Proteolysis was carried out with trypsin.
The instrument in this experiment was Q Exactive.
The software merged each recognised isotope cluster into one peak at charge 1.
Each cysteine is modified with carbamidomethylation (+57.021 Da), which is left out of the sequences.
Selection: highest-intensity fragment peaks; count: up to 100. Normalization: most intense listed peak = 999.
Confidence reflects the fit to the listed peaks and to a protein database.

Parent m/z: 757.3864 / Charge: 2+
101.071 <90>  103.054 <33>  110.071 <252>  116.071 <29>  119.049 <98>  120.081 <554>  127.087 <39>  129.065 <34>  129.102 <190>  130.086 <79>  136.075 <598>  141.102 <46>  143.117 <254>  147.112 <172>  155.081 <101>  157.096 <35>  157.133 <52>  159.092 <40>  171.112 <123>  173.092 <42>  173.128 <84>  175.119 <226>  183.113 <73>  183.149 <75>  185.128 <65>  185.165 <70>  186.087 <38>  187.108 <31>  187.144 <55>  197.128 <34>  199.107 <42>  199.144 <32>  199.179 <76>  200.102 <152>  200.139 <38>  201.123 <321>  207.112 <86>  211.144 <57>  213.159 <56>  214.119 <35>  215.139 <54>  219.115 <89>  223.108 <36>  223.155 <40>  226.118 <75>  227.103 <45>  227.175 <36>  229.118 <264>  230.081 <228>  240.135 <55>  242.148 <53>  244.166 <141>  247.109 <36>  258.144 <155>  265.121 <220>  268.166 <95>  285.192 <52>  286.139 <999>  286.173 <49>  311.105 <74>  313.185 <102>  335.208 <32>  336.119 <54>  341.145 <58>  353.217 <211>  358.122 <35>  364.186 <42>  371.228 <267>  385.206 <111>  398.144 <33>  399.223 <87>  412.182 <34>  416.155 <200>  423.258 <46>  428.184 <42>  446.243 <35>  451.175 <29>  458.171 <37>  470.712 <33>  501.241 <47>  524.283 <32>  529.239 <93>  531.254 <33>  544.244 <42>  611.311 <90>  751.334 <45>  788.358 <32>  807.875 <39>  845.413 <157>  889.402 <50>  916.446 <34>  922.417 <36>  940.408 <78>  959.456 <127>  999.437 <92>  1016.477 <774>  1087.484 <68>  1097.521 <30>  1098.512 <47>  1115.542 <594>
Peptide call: IDGIVGNSFSSYVR, probability 99%
Mods: none
Chemical formula: C67H104N18O22
Calculated monoisotopic mass: 1512.7573 Da
Explained intensity: 54%
Bonds covered: 9 of 13
Order not shown by the fragments: I1-D2, S8-F9, S11-V13
Annotated peaks: [(175.119, "y1"), (524.283, "y4"), (611.311, "y5"), (845.413, "y7"), (959.456, "y8"), (1016.477, "y9"), (1115.542, "y10"), (229.118, "b2"), (286.139, "b3"), (399.223, "b4"), (1098.512, "y10-17"), (201.123, "a2"), (258.144, "a3"), (371.228, "a4"), (129.102, "int(VG-28)"), (143.117, "int(GI-28)"), (157.096, "int(VG)"), (171.112, "int(GI)"), (185.165, "int(IV-28)"), (213.159, "int(IV)"), (385.206, "int(DGIV)"), (120.081, "imm(F)"), (136.075, "imm(Y)")]